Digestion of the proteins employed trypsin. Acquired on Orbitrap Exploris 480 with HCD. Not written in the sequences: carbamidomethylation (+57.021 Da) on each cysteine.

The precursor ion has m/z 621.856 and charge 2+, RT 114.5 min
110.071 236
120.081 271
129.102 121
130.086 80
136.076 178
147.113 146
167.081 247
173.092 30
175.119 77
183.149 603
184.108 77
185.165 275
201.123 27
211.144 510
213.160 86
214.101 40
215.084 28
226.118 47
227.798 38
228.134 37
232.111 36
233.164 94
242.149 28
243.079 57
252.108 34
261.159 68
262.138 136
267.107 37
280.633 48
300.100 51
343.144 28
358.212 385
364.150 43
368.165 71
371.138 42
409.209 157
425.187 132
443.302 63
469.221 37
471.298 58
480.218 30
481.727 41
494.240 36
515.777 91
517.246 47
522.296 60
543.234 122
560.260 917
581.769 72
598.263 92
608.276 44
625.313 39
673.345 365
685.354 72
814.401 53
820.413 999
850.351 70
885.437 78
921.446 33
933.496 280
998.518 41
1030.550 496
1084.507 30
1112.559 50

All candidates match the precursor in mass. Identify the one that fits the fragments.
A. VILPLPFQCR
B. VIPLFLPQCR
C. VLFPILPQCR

The answer is B. Matched b and y ions: 5 for A, 8 for B and 6 for C.

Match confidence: near certain, 99%
Fragment matches:
m/z 820.413: y6+
m/z 560.260: y4+
m/z 183.149: IP-CO internal
m/z 211.144: IP internal
m/z 1030.550: y8+
m/z 358.212: PLF internal
m/z 673.345: y5+
m/z 933.496: y7+
m/z 185.165: a2+
m/z 120.081: Imm-F
m/z 543.234: y4-NH3+
m/z 233.164: LF-CO internal
m/z 515.777: y8++
m/z 213.160: b2+
m/z 175.119: y1+
m/z 261.159: LF internal
m/z 471.298: IPLF internal
m/z 226.118: PQ internal
Further peaks fit a co-eluting peptide: QMGAVEHNLAEYLFDK [z=3] - y1+ 147.113, y2+ 262.138, y3+ 409.209, y5+ 685.354, y6+ 814.401, y7+ 885.437, y8+ 998.518, y9+ 1112.559